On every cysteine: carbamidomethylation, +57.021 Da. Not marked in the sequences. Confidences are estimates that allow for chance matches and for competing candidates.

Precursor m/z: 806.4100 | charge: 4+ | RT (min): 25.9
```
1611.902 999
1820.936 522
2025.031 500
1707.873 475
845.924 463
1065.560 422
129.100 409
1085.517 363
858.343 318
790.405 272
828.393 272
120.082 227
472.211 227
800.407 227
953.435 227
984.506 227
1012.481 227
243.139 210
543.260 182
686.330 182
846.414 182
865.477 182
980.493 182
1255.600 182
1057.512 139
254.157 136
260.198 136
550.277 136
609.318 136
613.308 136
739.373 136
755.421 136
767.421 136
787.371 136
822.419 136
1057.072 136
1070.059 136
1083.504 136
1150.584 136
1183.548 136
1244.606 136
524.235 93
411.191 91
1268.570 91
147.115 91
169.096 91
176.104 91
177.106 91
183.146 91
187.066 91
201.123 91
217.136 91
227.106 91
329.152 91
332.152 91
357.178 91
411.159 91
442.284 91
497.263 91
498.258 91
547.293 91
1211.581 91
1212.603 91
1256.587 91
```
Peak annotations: 147.115 y1 +K; 260.198 y2 +I; 609.318 y5 +DAY; 865.477 y7 +QK; 1065.560 y9 +AE; 790.405 y14^2; 1707.873 y15 +Q; 1820.936 y16 +L; 984.506 y17^2 +F; 2025.031 y18 +G; 1085.517 b10; 543.260 b10^2; 1255.600 b12 +LG; 822.419 b15^2 +FLQ; 845.924 y15-NH3^2; 1057.512 a10; 120.082 imm F
ID: VKPDTSAEQELGFLQADNTIAEQKDAYIK (prob. 90%)
PTMs: none | Chemical formula: C141H224N36O50 | Theoretical neutral mass: 3221.6092 Da | Share of listed intensity explained: 39% | Backbone bonds with an ion: 11 of 28 | Observed mass: 3221.611 Da | Order not shown by the fragments: V1-E10, A16-I20, A21-E22, Q23-K24, D25-Y27

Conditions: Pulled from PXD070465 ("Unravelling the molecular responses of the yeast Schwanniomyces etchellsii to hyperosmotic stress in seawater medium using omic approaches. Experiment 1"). Conditions of this sample: organism: Schwanniomyces etchellsii; strain: CECT 11406; material: yeast cells. enzyme=trypsin. Instrument | TripleTOF 6600+.